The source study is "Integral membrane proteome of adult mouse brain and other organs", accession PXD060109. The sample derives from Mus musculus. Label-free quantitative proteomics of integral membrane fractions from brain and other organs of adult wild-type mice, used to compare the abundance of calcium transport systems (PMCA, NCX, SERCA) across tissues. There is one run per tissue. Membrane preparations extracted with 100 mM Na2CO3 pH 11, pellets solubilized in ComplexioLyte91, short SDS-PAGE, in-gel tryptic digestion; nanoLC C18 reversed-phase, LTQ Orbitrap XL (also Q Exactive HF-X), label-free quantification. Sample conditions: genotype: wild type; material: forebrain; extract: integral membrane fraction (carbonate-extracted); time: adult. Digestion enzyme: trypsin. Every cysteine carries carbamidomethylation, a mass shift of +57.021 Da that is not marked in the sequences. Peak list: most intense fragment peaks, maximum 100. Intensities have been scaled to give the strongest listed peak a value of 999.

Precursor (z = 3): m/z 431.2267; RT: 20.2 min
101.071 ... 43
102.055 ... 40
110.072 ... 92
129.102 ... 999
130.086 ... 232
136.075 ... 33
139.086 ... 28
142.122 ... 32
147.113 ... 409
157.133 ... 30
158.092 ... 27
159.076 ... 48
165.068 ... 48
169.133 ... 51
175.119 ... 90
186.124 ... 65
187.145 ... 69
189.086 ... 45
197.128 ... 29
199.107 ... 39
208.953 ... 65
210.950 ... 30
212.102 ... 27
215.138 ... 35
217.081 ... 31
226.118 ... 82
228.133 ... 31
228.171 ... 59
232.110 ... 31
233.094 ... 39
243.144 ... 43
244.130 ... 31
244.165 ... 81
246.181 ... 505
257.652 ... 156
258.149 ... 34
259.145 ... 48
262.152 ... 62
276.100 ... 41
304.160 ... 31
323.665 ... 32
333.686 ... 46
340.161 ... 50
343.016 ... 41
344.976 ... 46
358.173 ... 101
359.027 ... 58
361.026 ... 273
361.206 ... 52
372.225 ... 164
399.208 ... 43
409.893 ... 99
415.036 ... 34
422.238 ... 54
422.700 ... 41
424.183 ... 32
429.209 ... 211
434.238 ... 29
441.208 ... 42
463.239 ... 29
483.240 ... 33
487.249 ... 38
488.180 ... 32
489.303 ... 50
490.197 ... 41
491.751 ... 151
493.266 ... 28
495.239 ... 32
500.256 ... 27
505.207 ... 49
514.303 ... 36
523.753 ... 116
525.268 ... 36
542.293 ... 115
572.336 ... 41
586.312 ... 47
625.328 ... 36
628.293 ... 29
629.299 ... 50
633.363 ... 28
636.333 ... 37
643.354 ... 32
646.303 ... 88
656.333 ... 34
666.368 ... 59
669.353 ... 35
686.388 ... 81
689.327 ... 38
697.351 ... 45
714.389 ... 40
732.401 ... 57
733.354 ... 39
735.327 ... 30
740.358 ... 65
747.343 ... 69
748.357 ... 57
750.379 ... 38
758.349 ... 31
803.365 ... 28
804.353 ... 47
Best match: GGKN(+0.98)AINM(+15.99)KDVK (confident)
PTMs: deamidation on N4 and oxidation on M8
Formula: C53H94N16O19S
Monoisotopic mass: 1290.6602 Da
Error: -1.5 ppm
Share of listed intensity explained: 47%
Cleavages seen: 9 of 11
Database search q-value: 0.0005
Measured neutral mass: 1290.658 Da
Explained peaks:
  129.102 y1-H2O
  246.181 y2
  147.113 y1
  130.086 y1-NH3
  429.209 b5
  523.753 b10^2
  542.293 b6
  358.173 b4
  409.893 precursor-CH4SO^3
  226.118 b3-NH3
  228.171 y2-H2O
  361.206 y3
  489.303 y4
  340.161 b4-H2O
  505.207 internal NM(+15.99)KD
  243.144 b3
  572.336 y5-CH4SO
  733.354 y6-NH3
  750.379 y6
  636.333 y5
  525.268 y9^2
  656.333 b7
  803.365 b8
  493.266 y9-CH4SO^2